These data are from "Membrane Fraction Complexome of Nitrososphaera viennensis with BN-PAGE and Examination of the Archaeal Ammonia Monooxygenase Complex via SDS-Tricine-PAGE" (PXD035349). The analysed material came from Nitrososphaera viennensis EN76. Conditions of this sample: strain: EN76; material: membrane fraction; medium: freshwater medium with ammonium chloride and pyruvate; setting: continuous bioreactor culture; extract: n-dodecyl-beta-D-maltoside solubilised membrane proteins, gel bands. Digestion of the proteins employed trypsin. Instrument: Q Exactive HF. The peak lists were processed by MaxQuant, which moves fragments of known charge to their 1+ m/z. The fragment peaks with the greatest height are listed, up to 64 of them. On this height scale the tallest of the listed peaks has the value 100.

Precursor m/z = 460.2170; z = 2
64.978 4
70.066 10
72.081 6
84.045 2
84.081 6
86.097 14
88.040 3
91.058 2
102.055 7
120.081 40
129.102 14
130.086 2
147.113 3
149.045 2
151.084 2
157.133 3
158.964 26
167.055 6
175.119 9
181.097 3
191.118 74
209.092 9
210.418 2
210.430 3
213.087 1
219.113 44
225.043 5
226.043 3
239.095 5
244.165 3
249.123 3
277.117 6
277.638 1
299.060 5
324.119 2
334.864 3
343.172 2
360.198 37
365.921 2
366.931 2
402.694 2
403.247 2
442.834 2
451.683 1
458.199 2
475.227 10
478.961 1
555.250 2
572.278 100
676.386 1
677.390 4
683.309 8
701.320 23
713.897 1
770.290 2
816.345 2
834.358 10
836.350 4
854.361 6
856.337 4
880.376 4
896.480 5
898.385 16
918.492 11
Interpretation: AFEPDGQR
Match probability: 0.99
Share of listed intensity explained: 64%; Bonds covered: 5 of 7; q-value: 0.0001; Species: Nitrososphaera viennensis
Marked peaks:
64.978 4 n/a
70.066 10 imm P
72.081 6 n/a
84.045 2 imm E-H2O
84.081 6 n/a
86.097 14 n/a
88.040 3 imm D
91.058 2 n/a
102.055 7 imm E
120.081 40 imm F
129.102 14 n/a
130.086 2 n/a
147.113 3 n/a
149.045 2 n/a
151.084 2 n/a
157.133 3 n/a
158.964 26 n/a
167.055 6 n/a
175.119 9 y1+
181.097 3 n/a
191.118 74 a2+
209.092 9 n/a
210.418 2 n/a
210.430 3 n/a
213.087 1 internal-PD
219.113 44 b2+
225.043 5 n/a
226.043 3 n/a
239.095 5 n/a
244.165 3 n/a
249.123 3 internal-FE-CO
277.117 6 internal-FE
277.638 1 y5-H2O++
299.060 5 n/a
324.119 2 n/a
334.864 3 n/a
343.172 2 y3-NH3+
360.198 37 y3+
365.921 2 n/a
366.931 2 n/a
402.694 2 n/a
403.247 2 n/a
442.834 2 n/a
451.683 1 n/a
458.199 2 y4-NH3+
475.227 10 y4+
478.961 1 n/a
555.250 2 y5-NH3+
572.278 100 y5+
676.386 1 n/a
677.390 4 n/a
683.309 8 y6-H2O+
701.320 23 y6+
713.897 1 n/a
770.290 2 n/a
816.345 2 n/a
834.358 10 n/a
836.350 4 n/a
854.361 6 n/a
856.337 4 n/a
880.376 4 n/a
896.480 5 n/a
898.385 16 n/a
918.492 11 n/a